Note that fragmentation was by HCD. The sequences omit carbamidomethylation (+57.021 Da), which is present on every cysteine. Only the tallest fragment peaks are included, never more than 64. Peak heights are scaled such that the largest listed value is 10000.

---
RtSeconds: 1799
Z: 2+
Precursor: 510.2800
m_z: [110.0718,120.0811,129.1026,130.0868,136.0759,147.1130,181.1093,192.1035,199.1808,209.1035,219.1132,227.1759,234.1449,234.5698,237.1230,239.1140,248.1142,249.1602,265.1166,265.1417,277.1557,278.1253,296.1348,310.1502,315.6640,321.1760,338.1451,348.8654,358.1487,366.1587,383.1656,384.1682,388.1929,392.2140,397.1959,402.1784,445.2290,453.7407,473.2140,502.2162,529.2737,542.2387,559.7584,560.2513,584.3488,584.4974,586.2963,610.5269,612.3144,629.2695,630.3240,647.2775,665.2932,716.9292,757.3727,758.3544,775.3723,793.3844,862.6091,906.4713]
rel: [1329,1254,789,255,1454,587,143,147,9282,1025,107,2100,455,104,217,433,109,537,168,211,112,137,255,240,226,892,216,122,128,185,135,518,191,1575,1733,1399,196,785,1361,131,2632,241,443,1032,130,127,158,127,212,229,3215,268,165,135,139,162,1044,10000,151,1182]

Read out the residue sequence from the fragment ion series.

The precursor, m/z 510.2800 with charge state 2+, has neutral mass 1018.545 Da.

For the y series, read from the C-terminus and start from water plus a proton (19.018):
y1 147.1130: +128.0952 = K
y2 234.1449: +87.0319 = S
y3 321.1760: +87.0311 = S
y4 392.2140: +71.0380 = A
y5 529.2737: +137.0597 = H
y6 630.3240: +101.0503 = T
y7 793.3844: +163.0604 = Y
y8 906.4713: +113.0869 = L/I
End of the y ladder to MH+: 113.08 = L/I

The matched sequence, LIYTHASSK, has a theoretical mass of 1018.545 Da. The mass differences alone cannot distinguish L from I.

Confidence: 0.99
Peak identities:
110.0718  H immonium
129.1026  y1-H2O
130.0868  y1-NH3
136.0759  Y immonium
147.1130  y1
181.1093  HA-CO internal
199.1808  a2
209.1035  HA internal
227.1759  b2
234.1449  y2
237.1230  YT-CO internal
239.1140  TH internal
249.1602  IY-CO internal
265.1166  YT internal
265.1417  y5(2+)
277.1557  IY internal
278.1253  HAS-H2O internal
296.1348  HAS internal
310.1502  THA internal
315.6640  y6(2+)
321.1760  y3
383.1656  HASS internal
384.1682  YTH-H2O internal
388.1929  y7-H2O(2+)
392.2140  y4
397.1959  y7(2+)
402.1784  YTH internal
445.2290  y8-NH3(2+)
453.7407  y8(2+)
473.2140  YTHA internal
529.2737  y5
612.3144  y6-H2O
630.3240  y6
775.3723  y7-H2O
793.3844  y7
906.4713  y8